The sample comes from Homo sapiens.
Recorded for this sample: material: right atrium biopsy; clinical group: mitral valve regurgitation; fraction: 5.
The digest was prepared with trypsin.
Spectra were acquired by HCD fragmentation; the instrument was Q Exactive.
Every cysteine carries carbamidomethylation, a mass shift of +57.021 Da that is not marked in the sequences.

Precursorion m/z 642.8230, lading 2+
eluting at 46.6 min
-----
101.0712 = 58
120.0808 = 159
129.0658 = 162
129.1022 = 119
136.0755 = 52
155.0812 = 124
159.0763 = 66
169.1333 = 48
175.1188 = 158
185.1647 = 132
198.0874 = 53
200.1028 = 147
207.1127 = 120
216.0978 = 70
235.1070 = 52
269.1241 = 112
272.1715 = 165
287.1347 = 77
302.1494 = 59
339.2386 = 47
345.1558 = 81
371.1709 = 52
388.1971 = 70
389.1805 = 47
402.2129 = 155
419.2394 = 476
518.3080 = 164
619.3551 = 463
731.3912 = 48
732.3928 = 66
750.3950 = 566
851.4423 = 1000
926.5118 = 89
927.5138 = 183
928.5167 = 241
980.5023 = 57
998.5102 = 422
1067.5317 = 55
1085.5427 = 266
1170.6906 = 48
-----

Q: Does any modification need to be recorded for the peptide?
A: None.

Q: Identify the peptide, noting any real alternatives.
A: AGASFTMTVPFR
Reliability: high
Other possibilities: none

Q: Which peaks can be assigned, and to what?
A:
101.0712  a2
120.0808  imm. F
129.0658  b2
159.0763  internal AS
175.1188  y1
198.0874  internal GAS-H2O
200.1028  b3
207.1127  internal SF-CO
216.0978  internal GAS
235.1070  internal SF
269.1241  b4-H2O
287.1347  b4
402.2129  y3-NH3
419.2394  y3
518.3080  y4
619.3551  y5
750.3950  y6
851.4423  y7
980.5023  y8-H2O
998.5102  y8
1067.5317  y9-H2O
1085.5427  y9

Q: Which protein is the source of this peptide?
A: Titin (TTN, Q8WZ42), residues 27127 to 27138.

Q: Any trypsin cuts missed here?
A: No site was missed.